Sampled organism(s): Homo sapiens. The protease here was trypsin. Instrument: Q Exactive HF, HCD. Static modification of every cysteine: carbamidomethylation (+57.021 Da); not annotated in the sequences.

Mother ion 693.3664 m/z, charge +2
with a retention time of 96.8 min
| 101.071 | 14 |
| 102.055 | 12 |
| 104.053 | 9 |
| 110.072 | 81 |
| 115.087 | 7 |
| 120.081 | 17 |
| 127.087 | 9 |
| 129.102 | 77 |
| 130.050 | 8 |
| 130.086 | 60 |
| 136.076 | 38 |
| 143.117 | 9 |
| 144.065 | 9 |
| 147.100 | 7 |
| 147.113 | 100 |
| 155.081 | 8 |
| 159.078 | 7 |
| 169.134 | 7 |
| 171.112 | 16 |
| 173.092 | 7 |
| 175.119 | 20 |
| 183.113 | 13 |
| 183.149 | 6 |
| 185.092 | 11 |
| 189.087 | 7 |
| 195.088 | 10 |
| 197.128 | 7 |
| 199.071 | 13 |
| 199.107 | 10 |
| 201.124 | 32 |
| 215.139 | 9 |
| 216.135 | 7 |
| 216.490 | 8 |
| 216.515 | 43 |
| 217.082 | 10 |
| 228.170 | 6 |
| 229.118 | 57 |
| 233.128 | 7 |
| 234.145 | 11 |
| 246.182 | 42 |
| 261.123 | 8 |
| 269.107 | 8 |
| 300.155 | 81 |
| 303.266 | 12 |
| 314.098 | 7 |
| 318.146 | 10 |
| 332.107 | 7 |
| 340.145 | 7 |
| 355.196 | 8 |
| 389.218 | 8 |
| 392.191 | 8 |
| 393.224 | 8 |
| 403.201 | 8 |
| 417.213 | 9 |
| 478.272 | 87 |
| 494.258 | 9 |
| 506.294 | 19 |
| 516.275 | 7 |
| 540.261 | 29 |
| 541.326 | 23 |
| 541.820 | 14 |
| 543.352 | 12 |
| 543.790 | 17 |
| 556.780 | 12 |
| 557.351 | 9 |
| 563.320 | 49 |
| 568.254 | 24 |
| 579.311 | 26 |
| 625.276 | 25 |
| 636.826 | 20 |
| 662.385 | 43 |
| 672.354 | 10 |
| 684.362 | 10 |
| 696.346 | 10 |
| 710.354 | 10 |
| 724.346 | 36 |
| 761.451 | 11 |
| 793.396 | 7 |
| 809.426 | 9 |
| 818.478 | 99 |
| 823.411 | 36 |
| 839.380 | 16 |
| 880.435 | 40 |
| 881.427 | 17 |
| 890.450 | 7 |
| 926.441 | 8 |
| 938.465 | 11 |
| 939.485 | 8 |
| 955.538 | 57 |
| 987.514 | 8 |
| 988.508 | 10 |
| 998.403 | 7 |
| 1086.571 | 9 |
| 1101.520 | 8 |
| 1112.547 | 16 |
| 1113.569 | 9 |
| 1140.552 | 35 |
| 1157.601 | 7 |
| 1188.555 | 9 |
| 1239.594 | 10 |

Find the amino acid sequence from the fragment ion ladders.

The precursor is at m/z 693.3664, its charge is 2+, and its neutral mass is 1384.718 Da.

y ladder (C-terminus first), start = water + proton (19.018):
y1 147.113: +128.095 = K
y2 246.182: +99.069 = V
y4 506.294: +260.112 = a gap that could be L/I + M(+15.99), or P + Y
y5 563.320: +57.026 = G
y6 662.385: +99.065 = V
y7 761.451: +99.066 = V
y8 818.478: +57.027 = G
y9 955.538: +137.060 = H
y10 1086.571: +131.033 = M
y11 1157.601: +71.030 = A
The whole peptide (MH+) lies 228.12 above the last y ion, matching a gap that could be D + L/I, or E + V

From a start of one proton (1.007), the b ions read from the N-terminal end:
b2 229.118: +228.111 = a gap that could be D + L/I, or E + V, or M + P
b3 300.155: +71.037 = A
b5 568.254: +268.099 = a gap that could be H + M
b6 625.276: +57.022 = G
b7 724.346: +99.070 = V
b8 823.411: +99.065 = V
b9 880.435: +57.024 = G
b11 1140.552: +260.117 = a gap that could be L/I + M(+15.99), or P + Y
Last b ion to MH+ minus water: 227.16 = a gap that could be K + V

What the steps support is [228.111]AMHGVVG[260.117]VK; they leave the rest open.

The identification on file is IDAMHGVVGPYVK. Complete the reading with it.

228.111: ID, 228.111 by calculation
260.117: PY, 260.116 by calculation
Total: 1384.717 Da calculated, 1384.718 Da from the precursor.

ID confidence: almost certain, 99%
Interpreted peaks: 104.05 is imm M | 110.07 is imm H | 127.09 is GP-28 internal | 129.10 is y1-18 | 130.09 is y1-17 | 136.08 is imm Y | 147.11 is y1 | 155.08 is GP internal | 195.09 is HG internal | 201.12 is a2 | 228.17 is y2-18 | 229.12 is b2 | 233.13 is PY-28 internal | 246.18 is y2 | 261.12 is PY internal | 269.11 is MH internal | 300.16 is b3 | 318.15 is GPY internal | 340.15 is AMH internal | 393.22 is HGVV internal | 403.20 is b8-18^2 | 417.21 is VGPY internal | 478.27 is y9^2 | 506.29 is y4 | 540.26 is a5 | 543.79 is y10^2 | 563.32 is y5 | 568.25 is b5 | 579.31 is y11^2 | 625.28 is b6 | 636.83 is y12^2 | 662.39 is y6 | 684.36 is precursor-18^2 | 696.35 is a7 | 724.35 is b7 | 761.45 is y7 | 818.48 is y8 | 823.41 is b8 | 880.44 is b9 | 955.54 is y9 | 1086.57 is y10 | 1140.55 is b11 | 1157.60 is y11